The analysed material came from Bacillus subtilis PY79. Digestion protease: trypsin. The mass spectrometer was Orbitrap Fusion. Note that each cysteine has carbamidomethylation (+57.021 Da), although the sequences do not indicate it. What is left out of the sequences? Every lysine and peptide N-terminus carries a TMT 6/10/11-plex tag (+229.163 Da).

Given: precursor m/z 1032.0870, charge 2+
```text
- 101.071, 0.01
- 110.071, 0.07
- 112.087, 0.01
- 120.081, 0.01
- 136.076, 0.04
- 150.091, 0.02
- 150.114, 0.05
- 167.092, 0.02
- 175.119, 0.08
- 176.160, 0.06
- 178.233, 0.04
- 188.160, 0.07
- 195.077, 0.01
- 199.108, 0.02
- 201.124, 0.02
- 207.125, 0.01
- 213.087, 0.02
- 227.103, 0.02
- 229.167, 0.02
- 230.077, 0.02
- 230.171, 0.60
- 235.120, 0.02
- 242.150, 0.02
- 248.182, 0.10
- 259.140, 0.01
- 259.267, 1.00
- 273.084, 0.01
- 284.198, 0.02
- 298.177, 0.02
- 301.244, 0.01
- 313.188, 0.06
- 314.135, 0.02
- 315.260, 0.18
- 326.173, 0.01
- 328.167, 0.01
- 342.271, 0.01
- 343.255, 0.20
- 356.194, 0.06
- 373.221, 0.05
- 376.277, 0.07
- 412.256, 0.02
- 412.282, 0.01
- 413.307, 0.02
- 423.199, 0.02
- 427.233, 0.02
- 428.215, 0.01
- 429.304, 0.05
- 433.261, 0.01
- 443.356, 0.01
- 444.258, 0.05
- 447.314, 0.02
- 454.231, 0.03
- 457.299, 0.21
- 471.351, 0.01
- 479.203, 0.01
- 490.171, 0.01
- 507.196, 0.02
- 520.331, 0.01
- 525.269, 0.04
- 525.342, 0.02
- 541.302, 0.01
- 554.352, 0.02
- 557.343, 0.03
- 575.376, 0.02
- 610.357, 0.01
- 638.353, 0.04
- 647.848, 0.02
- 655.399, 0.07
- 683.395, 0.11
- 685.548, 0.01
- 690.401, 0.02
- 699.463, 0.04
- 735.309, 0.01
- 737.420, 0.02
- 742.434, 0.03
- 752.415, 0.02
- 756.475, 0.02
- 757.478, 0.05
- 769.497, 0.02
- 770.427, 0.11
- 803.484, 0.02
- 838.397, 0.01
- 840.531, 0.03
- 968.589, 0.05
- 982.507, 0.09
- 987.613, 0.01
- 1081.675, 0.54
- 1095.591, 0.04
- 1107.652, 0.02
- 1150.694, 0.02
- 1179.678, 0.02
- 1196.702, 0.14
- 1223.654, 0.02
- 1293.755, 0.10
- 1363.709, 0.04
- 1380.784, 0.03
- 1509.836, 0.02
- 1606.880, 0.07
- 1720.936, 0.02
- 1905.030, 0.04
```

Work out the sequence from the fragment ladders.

Charge 2+ and m/z 1032.0870 put the neutral mass of the precursor at 2062.159 Da.

Stepping through the y ions from the C-terminus, beginning from water plus a proton (19.018):
y1 175.119: +156.101 = R
y3 373.221: +198.102 = maybe P + T; order not shown
y4 444.258: +71.037 = A
y5 557.343: +113.085 = L/I
y7 769.497: +212.154 = maybe L/I + V; order not shown
y8 840.531: +71.034 = A
y9 968.589: +128.058 = Q
y10 1081.675: +113.086 = L/I
y11 1196.702: +115.027 = a gap consistent with D
y12 1293.755: +97.053 = P
y13 1380.784: +87.029 = S
y14 1509.836: +129.052 = E
y15 1606.880: +97.044 = P
y16 1720.936: +114.056 = N
MH+ - last y ion: 342.23 = L/I with the terminal +229.16

Reading the b ions from the N-terminus, with a proton (1.007) as the start:
b1 343.255: +342.248 = L/I with the terminal +229.16
b2 457.299: +114.044 = N
b3 554.352: +97.053 = P
b4 683.395: +129.043 = E
b5 770.427: +87.032 = S
b7 982.507: +212.080 = maybe D + P; order not shown
b8 1095.591: +113.084 = L/I
b9 1223.654: +128.063 = Q

Together the steps give LNPESP{115.027}LQA{212.154}LA{198.102}R, with each open stretch written as its mass. I and L are not distinguished.

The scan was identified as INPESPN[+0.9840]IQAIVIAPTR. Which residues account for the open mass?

115.027: N[+0.9840], 115.027 by calculation
212.154: IV, 212.152 by calculation
198.102: PT, 198.100 by calculation
Calculated mass 2062.163 Da; observed 2062.159 Da.

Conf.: 99%
Annotated peaks:
  175.12 y1
  373.22 y3
  444.26 y4
  557.34 y5
  769.50 y7
  840.53 y8
  968.59 y9
  1081.68 y10
  1196.70 y11
  1293.76 y12
  1380.78 y13
  1509.84 y14
  1606.88 y15
  1720.94 y16
  343.26 b1
  457.30 b2
  554.35 b3
  683.40 b4
  770.43 b5
  982.51 b7
  1095.59 b8
  1223.65 b9
  259.14 y2-17
  356.19 y3-17
  427.23 y4-17
  412.26 y8-17^2
  1179.68 y11-17
  752.42 b5-18
  315.26 a1
  429.30 a2
  655.40 a4
  742.43 a5
  199.11 internal PT
  213.09 internal PN[+0.9840]
  227.10 internal PE
  242.15 internal IQ
  284.20 internal AIV
  313.19 internal IQA
  314.14 internal PES
  326.17 internal PN[+0.9840]I
  428.22 internal N[+0.9840]IQA
  454.23 internal PN[+0.9840]IQ
  525.27 internal PN[+0.9840]IQA
  638.35 internal PN[+0.9840]IQAI
  101.07 imm. Q
  112.09 imm. R-17
  230.17 cleaved tag